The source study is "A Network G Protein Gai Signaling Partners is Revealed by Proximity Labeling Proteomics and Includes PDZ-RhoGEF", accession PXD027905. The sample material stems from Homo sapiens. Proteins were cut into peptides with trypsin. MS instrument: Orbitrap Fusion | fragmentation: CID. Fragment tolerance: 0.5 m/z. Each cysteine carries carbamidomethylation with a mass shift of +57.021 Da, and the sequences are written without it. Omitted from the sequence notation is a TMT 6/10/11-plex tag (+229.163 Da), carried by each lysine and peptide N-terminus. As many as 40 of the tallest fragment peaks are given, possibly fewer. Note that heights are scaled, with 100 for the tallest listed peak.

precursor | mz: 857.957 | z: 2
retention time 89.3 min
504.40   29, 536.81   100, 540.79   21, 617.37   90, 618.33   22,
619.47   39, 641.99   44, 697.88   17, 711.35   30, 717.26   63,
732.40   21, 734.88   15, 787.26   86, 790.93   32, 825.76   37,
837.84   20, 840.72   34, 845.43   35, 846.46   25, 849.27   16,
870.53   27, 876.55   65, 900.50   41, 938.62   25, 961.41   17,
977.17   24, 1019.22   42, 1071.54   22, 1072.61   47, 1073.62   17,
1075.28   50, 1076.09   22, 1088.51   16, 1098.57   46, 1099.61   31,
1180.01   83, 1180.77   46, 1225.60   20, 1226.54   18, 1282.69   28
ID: FLHQDIDSGQGIR, very likely
Theoretical neutral mass: 1713.9001 Da; Cleavages seen: 5 of 12; Precursor neutral mass: 1713.899 Da; Order taken from the database: F1-L2, Q4-D5, S8-R13
Peak assignments: 617.37 y6, 618.33 y6 isotope, 732.40 y7, 845.43 y8, 849.27 precursor-H2O^2+, 870.53 b5, 1071.54 y10-NH3, 1088.51 y10, 1098.57 b7, 1099.61 b7 isotope, 1225.60 y11, 1226.54 y11 isotope